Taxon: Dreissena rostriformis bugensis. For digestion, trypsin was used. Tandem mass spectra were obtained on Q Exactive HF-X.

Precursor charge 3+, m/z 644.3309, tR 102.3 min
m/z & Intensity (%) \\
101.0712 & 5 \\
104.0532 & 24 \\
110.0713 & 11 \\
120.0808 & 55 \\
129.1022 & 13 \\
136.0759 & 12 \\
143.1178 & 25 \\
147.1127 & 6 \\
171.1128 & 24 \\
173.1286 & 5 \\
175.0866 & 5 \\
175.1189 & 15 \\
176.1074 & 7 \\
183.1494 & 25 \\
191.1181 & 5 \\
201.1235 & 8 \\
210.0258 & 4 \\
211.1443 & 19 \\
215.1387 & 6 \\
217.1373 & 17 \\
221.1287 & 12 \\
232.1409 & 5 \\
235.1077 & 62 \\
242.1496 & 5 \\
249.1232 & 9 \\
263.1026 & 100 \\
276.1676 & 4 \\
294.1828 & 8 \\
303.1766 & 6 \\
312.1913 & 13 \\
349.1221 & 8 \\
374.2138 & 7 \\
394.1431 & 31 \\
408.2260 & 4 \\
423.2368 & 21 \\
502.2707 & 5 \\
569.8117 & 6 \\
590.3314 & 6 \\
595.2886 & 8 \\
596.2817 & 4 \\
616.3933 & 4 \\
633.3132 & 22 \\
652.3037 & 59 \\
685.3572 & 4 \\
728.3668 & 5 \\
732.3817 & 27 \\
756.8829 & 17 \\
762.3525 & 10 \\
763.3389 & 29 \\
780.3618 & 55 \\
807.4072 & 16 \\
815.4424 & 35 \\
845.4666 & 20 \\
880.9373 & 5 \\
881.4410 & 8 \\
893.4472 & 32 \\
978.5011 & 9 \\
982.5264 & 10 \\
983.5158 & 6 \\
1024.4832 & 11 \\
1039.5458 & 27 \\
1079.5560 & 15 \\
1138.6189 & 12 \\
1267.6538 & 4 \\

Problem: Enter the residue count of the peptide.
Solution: Number of residues: 19.

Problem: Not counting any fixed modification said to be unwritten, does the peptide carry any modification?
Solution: No.

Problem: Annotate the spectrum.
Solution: 120.0808 (immonium F), 732.3817 (y7), 1039.5458 (y10), 143.1178 (a2), 171.1128 (b2), 104.0532 (immonium M), 633.3132 (y6), 423.2368 (y8 2+), 845.4666 (y8), 756.8829 (y15 2+), 807.4072 (y16 2+), 175.1189 (y1), 1138.6189 (y11), 110.0713 (immonium H), 982.5264 (y9), 881.4410 (y17 2+ isotope), 374.2138 (y4), 569.8117 (y11 2+), 303.1766 (y3), 880.9373 (y17 2+), 502.2707 (y5), 101.0712 (immonium Q), 232.1409 (y2), 728.3668 (y14 2+), 1267.6538 (y12)

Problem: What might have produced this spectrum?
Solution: VAFTGSTEVGHLVMQAAGR (99%)
Apparently also in the isolation window: DFMIQGGDFTR/2 at m/z 643.79, with 263.1026 (b2), 276.1676 (y2), 394.1431 (b3), 652.3037 (y6), 780.3618 (y7), 893.4472 (y8), 1024.4832 (y9)